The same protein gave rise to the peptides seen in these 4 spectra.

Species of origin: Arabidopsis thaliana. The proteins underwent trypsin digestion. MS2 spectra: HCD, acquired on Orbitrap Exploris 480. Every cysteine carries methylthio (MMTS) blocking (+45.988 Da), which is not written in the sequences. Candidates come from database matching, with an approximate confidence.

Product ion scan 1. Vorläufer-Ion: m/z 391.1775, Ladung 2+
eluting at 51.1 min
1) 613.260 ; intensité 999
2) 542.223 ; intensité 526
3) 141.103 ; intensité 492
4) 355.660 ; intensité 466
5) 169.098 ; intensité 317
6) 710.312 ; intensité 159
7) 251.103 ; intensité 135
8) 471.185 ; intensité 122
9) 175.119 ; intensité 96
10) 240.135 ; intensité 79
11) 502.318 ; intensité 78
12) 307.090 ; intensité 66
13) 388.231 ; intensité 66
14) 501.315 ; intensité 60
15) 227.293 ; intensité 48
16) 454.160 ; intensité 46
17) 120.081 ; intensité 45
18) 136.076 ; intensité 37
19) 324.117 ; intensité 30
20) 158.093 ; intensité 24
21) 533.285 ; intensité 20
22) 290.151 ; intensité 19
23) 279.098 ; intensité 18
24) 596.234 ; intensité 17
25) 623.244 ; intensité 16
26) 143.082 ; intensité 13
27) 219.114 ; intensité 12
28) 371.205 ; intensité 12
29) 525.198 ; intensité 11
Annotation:
ion	m/z
F immonium	120.081
a2	141.103
int AA	143.082
y1-NH3	158.093
b2	169.098
y1	175.119
int AF	219.114
b3	240.135
int AAF	290.151
y2-NH3	307.090
y2	324.117
y6²⁺	355.660
y3-NH3	454.160
y3	471.185
y4-NH3	525.198
y4	542.223
y5-NH3	596.234
y5	613.260
y6	710.312
First choice: APAAFCR
How sure: secure
Not ruled out: none close

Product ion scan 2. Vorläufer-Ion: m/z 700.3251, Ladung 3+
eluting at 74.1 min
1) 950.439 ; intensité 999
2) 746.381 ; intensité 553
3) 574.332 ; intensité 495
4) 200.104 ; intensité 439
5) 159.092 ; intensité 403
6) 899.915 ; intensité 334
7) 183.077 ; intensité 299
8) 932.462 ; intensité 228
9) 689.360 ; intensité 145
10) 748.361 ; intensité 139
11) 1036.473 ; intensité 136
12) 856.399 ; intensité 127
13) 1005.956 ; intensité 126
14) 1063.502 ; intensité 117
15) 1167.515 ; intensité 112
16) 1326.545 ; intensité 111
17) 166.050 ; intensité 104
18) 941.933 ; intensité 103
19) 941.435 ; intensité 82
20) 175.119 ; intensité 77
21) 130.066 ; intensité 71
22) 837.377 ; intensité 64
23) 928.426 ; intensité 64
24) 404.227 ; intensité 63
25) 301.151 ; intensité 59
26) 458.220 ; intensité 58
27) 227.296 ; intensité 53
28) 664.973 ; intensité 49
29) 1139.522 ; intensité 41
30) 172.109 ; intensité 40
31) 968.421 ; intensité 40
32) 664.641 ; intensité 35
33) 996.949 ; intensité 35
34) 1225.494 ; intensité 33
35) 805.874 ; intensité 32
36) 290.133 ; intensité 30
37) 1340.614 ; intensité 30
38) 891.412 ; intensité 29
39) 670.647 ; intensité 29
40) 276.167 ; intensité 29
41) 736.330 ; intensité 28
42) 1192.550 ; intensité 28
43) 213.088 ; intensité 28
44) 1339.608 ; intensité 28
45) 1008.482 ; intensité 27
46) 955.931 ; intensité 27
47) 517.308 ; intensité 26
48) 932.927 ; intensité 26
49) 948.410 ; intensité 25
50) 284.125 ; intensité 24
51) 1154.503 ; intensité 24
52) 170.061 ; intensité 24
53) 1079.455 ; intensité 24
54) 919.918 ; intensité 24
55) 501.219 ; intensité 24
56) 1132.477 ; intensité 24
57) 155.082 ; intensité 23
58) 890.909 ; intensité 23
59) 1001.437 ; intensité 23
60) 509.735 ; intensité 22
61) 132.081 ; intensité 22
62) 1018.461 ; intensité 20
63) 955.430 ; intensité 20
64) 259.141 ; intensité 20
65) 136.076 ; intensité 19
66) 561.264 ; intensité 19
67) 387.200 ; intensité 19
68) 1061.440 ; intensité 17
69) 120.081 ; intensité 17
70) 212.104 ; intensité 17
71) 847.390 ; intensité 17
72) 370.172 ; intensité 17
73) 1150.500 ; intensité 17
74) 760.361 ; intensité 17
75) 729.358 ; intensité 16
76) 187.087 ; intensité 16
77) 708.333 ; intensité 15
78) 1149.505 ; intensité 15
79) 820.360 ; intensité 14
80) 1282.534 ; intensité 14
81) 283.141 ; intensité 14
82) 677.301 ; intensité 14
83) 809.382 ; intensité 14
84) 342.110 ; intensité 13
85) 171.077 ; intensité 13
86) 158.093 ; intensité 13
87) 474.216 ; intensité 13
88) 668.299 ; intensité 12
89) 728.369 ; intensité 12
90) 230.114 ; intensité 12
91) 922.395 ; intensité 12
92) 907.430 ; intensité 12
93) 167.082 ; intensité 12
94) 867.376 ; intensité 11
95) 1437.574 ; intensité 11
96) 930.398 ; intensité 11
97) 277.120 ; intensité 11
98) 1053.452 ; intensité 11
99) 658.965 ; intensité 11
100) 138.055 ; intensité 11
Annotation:
ion	m/z
F immonium	120.081
y1-NH3	158.093
W immonium	159.092
a2	172.109
y1	175.119
b2-NH3	183.077
b2	200.104
int QT-H2O	212.104
int QT	230.114
y2-NH3	259.141
y2	276.167
int FE	277.120
b3-H2O	283.141
b3-NH3	284.125
int TST	290.133
b3	301.151
b4-H2O	370.172
y3-NH3	387.200
y3	404.227
y8-NH3²⁺	458.220
b9-H2O²⁺	509.735
y4	517.308
y5	574.332
b11-H2O²⁺	668.299
b11²⁺	677.301
y6	689.360
y7-H2O	728.369
y7-NH3	729.358
y7	746.381
y12²⁺	748.361
b7	760.361
y13²⁺	805.874
y14-H2O²⁺	847.390
y14²⁺	856.399
y15-H2O²⁺	890.909
y15-H2O²⁺ isotope	891.412
y15²⁺	899.915
b8	907.430
y8	932.462
y16-H2O²⁺	941.435
y16-NH3²⁺	941.933
y16²⁺	950.439
y17-NH3²⁺	1005.956
a9	1008.482
b9-H2O	1018.461
b9	1036.473
y9	1063.502
a10	1139.522
b10-H2O	1149.505
b10-H2O isotope	1150.500
b10	1167.515
y10	1192.550
y11	1339.608
y11 isotope	1340.614
First choice: AQTSTDRFEMWGDGLQTR
How sure: secure
Not ruled out: none close

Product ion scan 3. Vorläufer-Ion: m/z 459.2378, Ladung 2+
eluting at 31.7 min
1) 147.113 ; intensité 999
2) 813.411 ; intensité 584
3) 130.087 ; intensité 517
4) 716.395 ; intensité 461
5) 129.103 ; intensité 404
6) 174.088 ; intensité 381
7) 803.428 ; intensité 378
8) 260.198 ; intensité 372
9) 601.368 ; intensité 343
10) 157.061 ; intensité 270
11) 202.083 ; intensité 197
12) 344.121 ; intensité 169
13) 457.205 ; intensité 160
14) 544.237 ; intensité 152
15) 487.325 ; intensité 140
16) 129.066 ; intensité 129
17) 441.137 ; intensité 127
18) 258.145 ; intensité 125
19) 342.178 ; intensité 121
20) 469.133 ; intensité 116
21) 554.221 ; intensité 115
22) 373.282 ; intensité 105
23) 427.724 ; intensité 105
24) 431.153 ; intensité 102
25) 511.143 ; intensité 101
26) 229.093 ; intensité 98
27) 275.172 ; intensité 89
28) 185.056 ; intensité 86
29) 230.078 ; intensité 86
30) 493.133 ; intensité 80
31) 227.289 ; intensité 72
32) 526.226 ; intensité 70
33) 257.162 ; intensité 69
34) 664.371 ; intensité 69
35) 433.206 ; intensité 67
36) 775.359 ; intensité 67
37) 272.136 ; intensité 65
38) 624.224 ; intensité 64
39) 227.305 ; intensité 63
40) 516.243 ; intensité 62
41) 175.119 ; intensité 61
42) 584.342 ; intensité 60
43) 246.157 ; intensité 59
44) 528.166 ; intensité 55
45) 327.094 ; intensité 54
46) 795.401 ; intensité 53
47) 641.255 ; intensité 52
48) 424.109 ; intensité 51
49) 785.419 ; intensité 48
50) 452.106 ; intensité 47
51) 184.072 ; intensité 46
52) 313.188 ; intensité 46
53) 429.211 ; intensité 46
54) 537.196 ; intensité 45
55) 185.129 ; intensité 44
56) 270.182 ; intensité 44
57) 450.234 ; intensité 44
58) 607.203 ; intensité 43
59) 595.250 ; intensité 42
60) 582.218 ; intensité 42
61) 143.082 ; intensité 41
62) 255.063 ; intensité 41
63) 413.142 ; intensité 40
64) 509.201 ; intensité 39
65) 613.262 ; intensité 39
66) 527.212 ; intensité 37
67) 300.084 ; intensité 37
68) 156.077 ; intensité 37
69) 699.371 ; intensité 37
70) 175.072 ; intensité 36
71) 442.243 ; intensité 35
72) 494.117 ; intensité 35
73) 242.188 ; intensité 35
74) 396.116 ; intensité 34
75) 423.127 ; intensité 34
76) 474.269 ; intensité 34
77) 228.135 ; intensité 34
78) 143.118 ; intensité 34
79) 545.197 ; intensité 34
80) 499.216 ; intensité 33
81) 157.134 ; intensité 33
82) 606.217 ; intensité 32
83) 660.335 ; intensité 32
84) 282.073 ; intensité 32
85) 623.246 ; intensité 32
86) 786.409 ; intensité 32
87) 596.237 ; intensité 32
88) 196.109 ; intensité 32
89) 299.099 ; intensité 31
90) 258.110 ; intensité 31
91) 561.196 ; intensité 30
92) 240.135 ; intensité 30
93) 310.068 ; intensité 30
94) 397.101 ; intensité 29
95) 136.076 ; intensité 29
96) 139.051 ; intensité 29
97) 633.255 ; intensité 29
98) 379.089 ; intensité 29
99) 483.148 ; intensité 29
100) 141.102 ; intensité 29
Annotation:
ion	m/z
y1-H2O	129.103
y1-NH3	130.087
y1	147.113
a2	174.088
b2-H2O	184.072
b2-NH3	185.056
b2	202.083
int NL	228.135
int NN	229.093
int DN	230.078
y2-H2O	242.188
y2	260.198
b3-H2O	299.099
b3-NH3	300.084
int NNL	342.178
int DNN	344.121
y3	373.282
b4-H2O	413.142
b4	431.153
parent-H2O²⁺	450.234
int DNNL	457.205
y4	487.325
b5-NH3	528.166
b5	545.197
y5-NH3	584.342
y5	601.368
b6-NH3	641.255
y6-NH3	699.371
y6	716.395
y7-H2O	785.419
y7-NH3	786.409
y7	803.428
First choice: NSDNNLIK
How sure: secure
Not ruled out: none close

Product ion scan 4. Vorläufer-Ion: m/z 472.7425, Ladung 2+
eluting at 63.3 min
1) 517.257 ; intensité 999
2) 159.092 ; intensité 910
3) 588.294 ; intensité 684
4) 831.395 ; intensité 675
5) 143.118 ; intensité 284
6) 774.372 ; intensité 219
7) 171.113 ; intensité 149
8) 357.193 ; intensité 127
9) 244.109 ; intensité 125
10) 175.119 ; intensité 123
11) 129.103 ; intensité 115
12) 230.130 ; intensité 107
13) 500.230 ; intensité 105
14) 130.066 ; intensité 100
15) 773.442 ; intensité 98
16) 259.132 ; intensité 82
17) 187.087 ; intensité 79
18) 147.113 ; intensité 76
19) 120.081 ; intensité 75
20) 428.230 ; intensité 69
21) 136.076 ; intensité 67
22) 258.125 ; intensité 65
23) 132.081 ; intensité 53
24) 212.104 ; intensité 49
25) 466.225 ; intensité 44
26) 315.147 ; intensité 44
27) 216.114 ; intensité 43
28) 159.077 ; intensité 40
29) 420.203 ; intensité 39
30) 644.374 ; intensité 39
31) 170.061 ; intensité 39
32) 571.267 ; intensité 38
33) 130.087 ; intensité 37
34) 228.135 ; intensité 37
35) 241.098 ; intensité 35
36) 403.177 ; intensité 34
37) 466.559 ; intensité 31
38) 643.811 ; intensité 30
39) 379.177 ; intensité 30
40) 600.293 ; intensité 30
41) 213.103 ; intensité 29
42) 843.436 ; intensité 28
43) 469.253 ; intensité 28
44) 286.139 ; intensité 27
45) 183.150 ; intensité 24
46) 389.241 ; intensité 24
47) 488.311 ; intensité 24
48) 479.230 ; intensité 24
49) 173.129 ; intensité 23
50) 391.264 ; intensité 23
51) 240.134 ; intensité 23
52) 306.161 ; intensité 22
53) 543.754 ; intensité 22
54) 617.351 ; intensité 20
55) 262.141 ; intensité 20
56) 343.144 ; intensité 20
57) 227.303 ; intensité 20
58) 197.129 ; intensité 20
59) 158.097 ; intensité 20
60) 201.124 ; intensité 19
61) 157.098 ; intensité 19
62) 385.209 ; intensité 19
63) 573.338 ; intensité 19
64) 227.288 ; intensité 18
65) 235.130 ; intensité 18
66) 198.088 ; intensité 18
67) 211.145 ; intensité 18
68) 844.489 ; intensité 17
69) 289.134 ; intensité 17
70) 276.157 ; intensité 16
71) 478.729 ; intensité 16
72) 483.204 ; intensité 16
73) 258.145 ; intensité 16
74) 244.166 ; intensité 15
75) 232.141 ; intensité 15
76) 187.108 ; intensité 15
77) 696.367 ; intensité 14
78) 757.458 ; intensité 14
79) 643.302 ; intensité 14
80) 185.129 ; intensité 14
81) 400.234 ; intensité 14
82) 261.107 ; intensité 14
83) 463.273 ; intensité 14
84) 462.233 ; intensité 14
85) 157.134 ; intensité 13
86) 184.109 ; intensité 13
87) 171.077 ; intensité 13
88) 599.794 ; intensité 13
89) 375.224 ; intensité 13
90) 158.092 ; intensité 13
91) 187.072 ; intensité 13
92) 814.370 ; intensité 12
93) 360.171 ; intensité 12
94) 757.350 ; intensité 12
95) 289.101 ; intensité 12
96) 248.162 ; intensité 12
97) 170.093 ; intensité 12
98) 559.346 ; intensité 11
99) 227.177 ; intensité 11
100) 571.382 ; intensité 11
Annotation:
ion	m/z
a2	143.118
y1-NH3	158.092
W immonium	159.092
b2	171.113
y1	175.119
int PN-CO	184.109
int PN	212.104
int GW-CO	216.114
int WA-CO	230.130
int GW	244.109
int WA	258.125
y4²⁺	259.132
y5-NH3²⁺	286.139
y2-NH3	289.134
y2	306.161
int GWA	315.147
int PNM	343.144
b3	357.193
y6-NH3²⁺	379.177
a4	400.234
y3-NH3	403.177
y3	420.203
b4	428.230
y4-NH3	500.230
y4	517.257
y5-NH3	571.267
y5	588.294
y6-NH3	757.350
y6	774.372
y7-NH3	814.370
y7	831.395
First choice: LGWAPNMR
How sure: secure
Not ruled out: none close

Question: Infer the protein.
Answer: GDP-mannose 3,5-epimerase (At5g28840, Q93VR3).

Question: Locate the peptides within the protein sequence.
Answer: APAAFCR (218-224), AQTSTDRFEMWGDGLQTR (226-243), NSDNNLIK (307-314), LGWAPNMR (317-324).

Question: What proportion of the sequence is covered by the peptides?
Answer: The coverage comes to 41 of 377 residues, or 11%.